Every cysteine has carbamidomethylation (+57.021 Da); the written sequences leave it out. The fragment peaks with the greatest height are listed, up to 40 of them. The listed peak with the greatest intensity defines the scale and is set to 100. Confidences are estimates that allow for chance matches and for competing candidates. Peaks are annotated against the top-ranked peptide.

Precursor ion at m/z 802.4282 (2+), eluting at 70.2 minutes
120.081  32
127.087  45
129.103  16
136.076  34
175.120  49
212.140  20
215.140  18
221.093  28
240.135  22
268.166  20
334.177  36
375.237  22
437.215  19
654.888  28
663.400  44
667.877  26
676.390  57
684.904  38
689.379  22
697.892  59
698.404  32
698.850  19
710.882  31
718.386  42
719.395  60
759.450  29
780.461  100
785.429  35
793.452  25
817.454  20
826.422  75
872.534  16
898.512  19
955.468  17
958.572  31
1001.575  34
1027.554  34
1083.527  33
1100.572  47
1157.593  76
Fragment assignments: {"y1 +R": 175.120, "y7": 718.386, "y8 +V": 817.454, "y11 +PGE": 1100.572, "y12 +G": 1157.593, "b2 +YG": 221.093, "b3 +L": 334.177, "LGP internal": 268.166, "Y immonium": 136.076}
Peptide candidates:
* YGLLGPGEVGIATSNR [highly likely, 90%]
PTMs: none
Formula: C70H114N20O23
Precursor mass error: +3.3 ppm
Cleavages seen: 7 of 15
Cleavage: one end was not made by the enzyme
Order taken from the database: Y1-G2, P6-E8, G10-N15

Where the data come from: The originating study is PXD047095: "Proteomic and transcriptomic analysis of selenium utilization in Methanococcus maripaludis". Source organism: Methanococcus maripaludis. Recorded for this sample: strain: JJ (DSM 2067); genome: CP026606; material: cells; medium: McSe medium. Protease: trypsin. Acquired on Q Exactive with HCD.